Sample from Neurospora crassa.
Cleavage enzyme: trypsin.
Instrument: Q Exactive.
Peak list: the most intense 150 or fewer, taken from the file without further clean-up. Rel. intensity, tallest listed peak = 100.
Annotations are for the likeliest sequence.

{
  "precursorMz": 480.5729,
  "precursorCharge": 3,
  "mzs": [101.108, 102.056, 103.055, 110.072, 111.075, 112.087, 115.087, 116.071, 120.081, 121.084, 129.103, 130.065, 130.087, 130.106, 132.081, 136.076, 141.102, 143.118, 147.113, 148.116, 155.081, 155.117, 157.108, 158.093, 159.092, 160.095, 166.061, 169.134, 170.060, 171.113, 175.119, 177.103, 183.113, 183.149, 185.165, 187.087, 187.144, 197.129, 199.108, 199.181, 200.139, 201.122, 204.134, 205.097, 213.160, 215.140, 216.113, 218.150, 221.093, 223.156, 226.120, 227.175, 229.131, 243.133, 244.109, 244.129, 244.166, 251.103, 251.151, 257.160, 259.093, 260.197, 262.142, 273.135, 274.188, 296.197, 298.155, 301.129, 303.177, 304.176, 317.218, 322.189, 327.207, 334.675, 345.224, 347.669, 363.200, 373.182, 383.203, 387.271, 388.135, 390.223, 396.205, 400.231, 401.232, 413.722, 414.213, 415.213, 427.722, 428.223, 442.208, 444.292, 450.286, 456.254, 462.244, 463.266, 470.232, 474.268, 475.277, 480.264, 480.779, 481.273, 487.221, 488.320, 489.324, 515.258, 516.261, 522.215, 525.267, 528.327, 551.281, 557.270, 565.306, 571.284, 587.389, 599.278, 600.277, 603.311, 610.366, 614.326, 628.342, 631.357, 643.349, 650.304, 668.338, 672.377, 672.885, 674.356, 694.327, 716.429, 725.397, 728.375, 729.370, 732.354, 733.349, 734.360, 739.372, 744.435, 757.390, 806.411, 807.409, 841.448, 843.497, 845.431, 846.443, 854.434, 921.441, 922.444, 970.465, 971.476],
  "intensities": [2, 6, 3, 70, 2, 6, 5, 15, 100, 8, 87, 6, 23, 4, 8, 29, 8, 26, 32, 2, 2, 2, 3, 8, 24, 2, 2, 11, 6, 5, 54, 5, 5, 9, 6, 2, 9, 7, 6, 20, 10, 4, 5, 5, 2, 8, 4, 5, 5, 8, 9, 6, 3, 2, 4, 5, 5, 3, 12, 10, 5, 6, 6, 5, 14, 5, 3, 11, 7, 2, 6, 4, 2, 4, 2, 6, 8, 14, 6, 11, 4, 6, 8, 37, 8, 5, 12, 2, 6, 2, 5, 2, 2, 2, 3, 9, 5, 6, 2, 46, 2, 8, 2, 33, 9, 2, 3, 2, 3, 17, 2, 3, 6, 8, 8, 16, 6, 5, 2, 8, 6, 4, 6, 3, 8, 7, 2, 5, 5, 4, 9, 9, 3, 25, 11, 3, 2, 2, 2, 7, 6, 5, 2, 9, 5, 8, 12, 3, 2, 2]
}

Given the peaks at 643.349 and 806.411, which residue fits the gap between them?
Subtraction gives 163.062, which matches the residue mass of tyrosine (Y) (163.063).

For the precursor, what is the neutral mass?
1438.697 Da = 3 × (m/z − 1.00728).

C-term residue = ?
R (arginine).

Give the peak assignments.
- y1, 175.12
- y2, 303.18
- y3, 400.23
- y4, 528.33
- y5, 643.35
- y6, 806.41
- y7, 921.44
- y8++, 525.27
- b2, 205.10
- y1-H2O, 157.11
- y1-NH3, 158.09
- y3-NH3, 383.20
- y8-H2O++, 516.26
- b2-H2O, 187.09
- a2, 177.10
- internal-KDYD, 522.22
- imm K, 101.11
- imm R-NH3, 112.09
- imm F, 120.08
- imm Y, 136.08
- imm W, 159.09
- imm F isotope, 121.08
- imm W isotope, 160.10
- y3 isotope, 401.23
- y6 isotope, 807.41
- y7 isotope, 922.44

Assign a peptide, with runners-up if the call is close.
FGWKDYDKPQR, 99%

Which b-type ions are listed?
b2.

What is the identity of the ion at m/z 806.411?
m/z 806.411 is identified as y6, representing the last 6 residues (YDKPQR), charge 1+.

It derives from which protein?
Eukaryotic translation initiation factor 3 subunit D (NCU07380, Q7S2I2), residues 175 to 185.

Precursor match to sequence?
That is an error of -1.7 ppm, since the calculated m/z is 480.5737.